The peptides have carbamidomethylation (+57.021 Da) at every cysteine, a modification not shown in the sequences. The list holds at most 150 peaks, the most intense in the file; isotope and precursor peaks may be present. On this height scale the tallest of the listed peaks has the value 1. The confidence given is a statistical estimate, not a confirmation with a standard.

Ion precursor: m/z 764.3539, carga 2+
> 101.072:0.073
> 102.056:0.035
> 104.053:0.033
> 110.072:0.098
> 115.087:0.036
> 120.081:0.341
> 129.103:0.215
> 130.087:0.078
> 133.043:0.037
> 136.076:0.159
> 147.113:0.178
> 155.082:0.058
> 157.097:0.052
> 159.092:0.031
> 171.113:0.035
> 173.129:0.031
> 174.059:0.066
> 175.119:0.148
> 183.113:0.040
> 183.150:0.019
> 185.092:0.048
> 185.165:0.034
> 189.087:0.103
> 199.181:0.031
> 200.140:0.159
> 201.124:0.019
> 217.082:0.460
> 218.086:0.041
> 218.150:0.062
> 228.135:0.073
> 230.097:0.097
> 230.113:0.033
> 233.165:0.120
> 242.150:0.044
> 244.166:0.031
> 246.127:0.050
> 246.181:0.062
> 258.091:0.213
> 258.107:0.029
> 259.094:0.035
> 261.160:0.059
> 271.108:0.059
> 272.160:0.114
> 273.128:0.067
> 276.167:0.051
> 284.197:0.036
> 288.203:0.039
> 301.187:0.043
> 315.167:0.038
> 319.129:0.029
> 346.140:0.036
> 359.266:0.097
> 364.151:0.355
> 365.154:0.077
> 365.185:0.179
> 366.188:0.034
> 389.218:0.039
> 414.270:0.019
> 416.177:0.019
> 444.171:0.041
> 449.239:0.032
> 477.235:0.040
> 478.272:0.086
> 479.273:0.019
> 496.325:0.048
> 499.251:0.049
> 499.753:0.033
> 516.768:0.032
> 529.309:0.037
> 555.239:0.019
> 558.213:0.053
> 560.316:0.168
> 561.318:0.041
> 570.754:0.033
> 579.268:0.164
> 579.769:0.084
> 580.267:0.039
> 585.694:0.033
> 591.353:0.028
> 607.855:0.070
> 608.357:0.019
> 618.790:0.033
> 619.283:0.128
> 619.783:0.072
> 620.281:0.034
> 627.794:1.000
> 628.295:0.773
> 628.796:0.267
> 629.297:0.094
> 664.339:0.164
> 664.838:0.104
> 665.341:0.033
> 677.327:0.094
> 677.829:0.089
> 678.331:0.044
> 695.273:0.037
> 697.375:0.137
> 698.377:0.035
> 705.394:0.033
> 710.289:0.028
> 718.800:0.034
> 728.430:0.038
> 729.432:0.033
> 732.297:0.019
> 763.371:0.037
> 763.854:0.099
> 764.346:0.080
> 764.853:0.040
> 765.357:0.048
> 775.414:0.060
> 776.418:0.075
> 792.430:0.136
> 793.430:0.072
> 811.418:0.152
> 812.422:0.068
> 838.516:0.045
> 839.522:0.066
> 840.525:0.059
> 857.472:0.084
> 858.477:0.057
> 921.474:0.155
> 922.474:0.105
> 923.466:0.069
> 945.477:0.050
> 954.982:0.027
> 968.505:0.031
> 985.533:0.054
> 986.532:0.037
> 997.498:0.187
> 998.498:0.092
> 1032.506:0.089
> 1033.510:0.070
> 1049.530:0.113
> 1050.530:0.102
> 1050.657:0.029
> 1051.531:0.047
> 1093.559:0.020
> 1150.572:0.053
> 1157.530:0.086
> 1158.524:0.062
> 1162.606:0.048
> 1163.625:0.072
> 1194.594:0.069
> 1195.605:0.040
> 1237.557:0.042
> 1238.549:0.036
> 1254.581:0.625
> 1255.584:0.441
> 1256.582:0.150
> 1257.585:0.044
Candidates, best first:
#1 [Carbamyl]-MVPCWNHGNITR	secure
Monoisotopic mass: 1526.6871 Da | Explained intensity: 44% | Source protein: Phosphatidylinositol 3,4,5-trisphosphate 5-phosphatase 1 (INPP5D, Q92835) | Location: 1-12 | Species: Homo sapiens | Observed mass: 1526.693 Da | Order not fixed by the main ion series: G8-I10
Peaks accounted for:
imm M 104.053
imm H 110.072
imm C(cam) 133.043
imm W 159.092
y1 175.119
a2 246.127
y2 276.167
int. PCW 444.171
y8 2+ 499.251
y8 2+ isotope 499.753
int. PCWN 558.213
y5 560.316
y5 isotope 561.318
y9-NH3 2+ 570.754
y9 2+ 579.268
y9 2+ isotope 579.769
y9 2+ 2nd isotope 580.267
y10-H2O 2+ 618.790
y10-NH3 2+ 619.283
y10-NH3 2+ isotope 619.783
y10-NH3 2+ 2nd isotope 620.281
y10 2+ 627.794
y10 2+ isotope 628.295
y10 2+ 2nd isotope 628.796
y10 2+ 3rd isotope 629.297
y11 2+ 677.327
y11 2+ isotope 677.829
y11 2+ 2nd isotope 678.331
int. PCWNH 695.273
y6 697.375
y6 isotope 698.377
y7 811.418
y7 isotope 812.422
y8 997.498
y8 isotope 998.498
y9 1157.530
y9 isotope 1158.524
y10-NH3 1237.557
y10 1254.581
y10 isotope 1255.584
y10 2nd isotope 1256.582
y10 3rd isotope 1257.585

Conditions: Sample species: Homo sapiens. Recorded for this sample: material: bladder tissue; method: LC-MS/MS, Q Exactive HF. The protease used was trypsin. Fragmentation method: HCD.